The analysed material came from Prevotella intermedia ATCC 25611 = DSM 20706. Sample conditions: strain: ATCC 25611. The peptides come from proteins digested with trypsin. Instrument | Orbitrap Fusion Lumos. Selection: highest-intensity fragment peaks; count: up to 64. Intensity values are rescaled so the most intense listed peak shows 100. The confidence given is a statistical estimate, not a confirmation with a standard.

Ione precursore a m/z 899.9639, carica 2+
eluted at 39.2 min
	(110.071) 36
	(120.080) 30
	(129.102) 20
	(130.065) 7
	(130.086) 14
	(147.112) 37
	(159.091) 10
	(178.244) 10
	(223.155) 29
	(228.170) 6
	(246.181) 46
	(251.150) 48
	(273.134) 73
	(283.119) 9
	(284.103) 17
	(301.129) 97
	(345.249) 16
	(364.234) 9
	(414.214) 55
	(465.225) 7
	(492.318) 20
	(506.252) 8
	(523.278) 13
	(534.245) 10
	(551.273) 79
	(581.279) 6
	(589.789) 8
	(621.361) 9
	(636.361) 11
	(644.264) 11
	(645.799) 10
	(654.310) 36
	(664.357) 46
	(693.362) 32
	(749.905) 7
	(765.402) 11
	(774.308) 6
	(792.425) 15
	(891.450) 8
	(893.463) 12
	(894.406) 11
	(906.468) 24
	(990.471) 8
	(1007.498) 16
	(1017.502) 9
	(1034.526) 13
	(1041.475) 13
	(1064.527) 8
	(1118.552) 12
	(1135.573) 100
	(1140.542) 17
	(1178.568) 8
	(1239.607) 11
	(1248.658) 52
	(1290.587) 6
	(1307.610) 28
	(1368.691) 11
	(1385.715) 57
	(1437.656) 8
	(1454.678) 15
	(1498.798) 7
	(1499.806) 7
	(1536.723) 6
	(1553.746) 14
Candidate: NWIHITQNGNEFVVK, probability 0.99
Elemental formula: C82H123N23O23
Calculated monoisotopic mass: 1797.9162 Da
Share of listed intensity explained: 93%
Bonds covered: 13 of 14
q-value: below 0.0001
Neutral mass: 1797.913 Da
Marked peaks:
  110.071 H immonium
  120.080 F immonium
  129.102 y1-H2O
  130.086 y1-NH3
  147.112 y1
  159.091 W immonium
  223.155 internal IH-CO
  228.170 y2-H2O
  246.181 y2
  251.150 internal IH
  273.134 a2
  283.119 b2-H2O
  284.103 b2-NH3
  301.129 b2
  345.249 y3
  364.234 internal IHI
  414.214 b3
  492.318 y4
  523.278 a4
  534.245 b4-NH3
  551.273 b4
  581.279 b10-NH3^2
  589.789 b10^2
  621.361 y5
  636.361 a5
  645.799 b11-NH3^2
  654.310 b11^2
  664.357 b5
  693.362 y12^2
  749.905 y13^2
  765.402 b6
  792.425 y7
  891.450 precursor-NH3^2
  893.463 b7
  906.468 y8
  990.471 b8-NH3
  1007.498 b8
  1017.502 y9-NH3
  1034.526 y9
  1064.527 b9
  1118.552 y10-NH3
  1135.573 y10
  1178.568 b10
  1248.658 y11
  1290.587 b11-NH3
  1307.610 b11
  1368.691 y12-NH3
  1385.715 y12
  1437.656 b12-NH3
  1454.678 b12
  1498.798 y13
  1499.806 y13+i
  1536.723 b13-NH3
  1553.746 b13